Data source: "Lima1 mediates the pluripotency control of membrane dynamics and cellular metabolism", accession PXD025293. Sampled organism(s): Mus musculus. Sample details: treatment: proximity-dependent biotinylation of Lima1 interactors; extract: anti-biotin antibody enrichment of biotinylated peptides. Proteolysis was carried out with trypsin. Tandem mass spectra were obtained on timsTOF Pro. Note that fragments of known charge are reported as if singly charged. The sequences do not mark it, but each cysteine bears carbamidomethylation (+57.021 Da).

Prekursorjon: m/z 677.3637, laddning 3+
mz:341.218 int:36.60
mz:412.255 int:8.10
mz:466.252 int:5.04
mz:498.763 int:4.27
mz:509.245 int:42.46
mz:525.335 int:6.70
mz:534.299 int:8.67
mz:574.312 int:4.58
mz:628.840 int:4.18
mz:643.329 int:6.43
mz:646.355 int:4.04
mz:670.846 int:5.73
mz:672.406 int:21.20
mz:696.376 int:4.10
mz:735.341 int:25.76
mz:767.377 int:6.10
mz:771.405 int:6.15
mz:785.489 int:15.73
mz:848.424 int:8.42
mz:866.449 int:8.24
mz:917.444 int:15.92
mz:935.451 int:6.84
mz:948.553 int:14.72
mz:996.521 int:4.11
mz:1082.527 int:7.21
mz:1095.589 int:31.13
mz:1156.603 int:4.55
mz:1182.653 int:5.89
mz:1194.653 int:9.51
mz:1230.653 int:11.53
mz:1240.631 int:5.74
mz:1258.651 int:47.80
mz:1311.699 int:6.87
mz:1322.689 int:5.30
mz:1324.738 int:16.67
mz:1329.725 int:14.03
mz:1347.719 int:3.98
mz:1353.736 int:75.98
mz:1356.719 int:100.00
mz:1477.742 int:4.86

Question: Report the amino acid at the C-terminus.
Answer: Lysine, symbol K.

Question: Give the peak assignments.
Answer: b5+ 509.245 | y3+ 341.218 | b7+ 735.341 | y6+ 672.406 | b9-H2O+ 917.444 | y7+ 785.489 | y8+ 948.553 | b8+ 848.424 | y4+ 412.255 | b10+ 1082.527 | b9+ 935.451 | y5+ 525.335 | y10+ 1182.653

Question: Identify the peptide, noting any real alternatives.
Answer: SHLGNPELSFYLFIAPPK - 99%

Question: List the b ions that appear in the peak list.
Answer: b5, b7, b8, b9 and b10.

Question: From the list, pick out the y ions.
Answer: y3, y4, y5, y6, y7, y8 and y10.